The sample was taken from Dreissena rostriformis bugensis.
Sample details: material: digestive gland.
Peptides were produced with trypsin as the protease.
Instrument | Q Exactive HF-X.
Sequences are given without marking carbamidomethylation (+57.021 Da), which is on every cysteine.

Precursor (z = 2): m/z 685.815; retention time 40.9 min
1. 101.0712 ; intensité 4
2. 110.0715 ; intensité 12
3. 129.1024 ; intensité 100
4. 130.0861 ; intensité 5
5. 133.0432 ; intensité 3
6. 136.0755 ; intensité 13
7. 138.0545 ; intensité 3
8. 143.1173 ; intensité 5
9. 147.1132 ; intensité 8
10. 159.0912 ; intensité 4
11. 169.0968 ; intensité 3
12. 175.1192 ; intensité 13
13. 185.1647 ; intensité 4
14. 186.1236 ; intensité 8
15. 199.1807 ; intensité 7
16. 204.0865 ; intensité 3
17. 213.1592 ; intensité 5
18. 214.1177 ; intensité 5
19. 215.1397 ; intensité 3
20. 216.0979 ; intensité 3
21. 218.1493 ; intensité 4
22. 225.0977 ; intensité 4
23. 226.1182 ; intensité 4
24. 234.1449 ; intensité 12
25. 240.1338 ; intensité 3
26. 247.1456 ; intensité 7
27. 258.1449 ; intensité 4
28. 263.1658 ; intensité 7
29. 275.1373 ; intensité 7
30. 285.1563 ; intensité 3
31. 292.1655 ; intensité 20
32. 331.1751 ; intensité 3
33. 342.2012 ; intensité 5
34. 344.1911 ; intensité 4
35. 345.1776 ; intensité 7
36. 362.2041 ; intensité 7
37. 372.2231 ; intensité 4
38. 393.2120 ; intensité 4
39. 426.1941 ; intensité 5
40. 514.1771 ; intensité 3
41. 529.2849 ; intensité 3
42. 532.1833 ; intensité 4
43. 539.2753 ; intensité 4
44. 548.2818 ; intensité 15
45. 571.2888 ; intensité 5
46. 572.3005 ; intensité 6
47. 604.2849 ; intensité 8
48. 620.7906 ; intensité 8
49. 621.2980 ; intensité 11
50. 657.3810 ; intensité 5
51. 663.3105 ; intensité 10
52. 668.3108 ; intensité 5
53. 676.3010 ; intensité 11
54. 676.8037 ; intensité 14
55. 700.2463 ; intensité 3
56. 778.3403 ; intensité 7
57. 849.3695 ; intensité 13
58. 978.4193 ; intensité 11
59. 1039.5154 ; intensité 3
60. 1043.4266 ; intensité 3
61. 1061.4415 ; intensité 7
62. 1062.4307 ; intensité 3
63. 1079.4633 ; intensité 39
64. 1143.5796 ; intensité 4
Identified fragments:
147.1132: y1 +K
234.1449: y2 +S
362.2041: y3 +Q
548.2818: y4 +W
663.3105: y5 +D
778.3403: y6 +D
849.3695: y7 +A
978.4193: y8 +E
1079.4633: y9 +T
604.2849: y10++ +K
292.1655: b2 +YK
393.2120: b3 +T
129.1024: y1-H2O
130.0861: y1-NH3
344.1911: y3-H2O
345.1776: y3-NH3
1061.4415: y9-H2O
1062.4307: y9-NH3
275.1373: b2-NH3
676.8037: precursor-H2O++
216.0979: internal-QS
101.0712: imm Q
136.0755: imm Y
159.0912: imm W
Top hit: YKTEADDWQSK, probability 99%
Molecular formula: C60H87N15O22
Share of listed intensity explained: 61%
Bonds covered: 10 of 10
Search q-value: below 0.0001
Observed mass: 1369.615 Da
Order taken from the database: none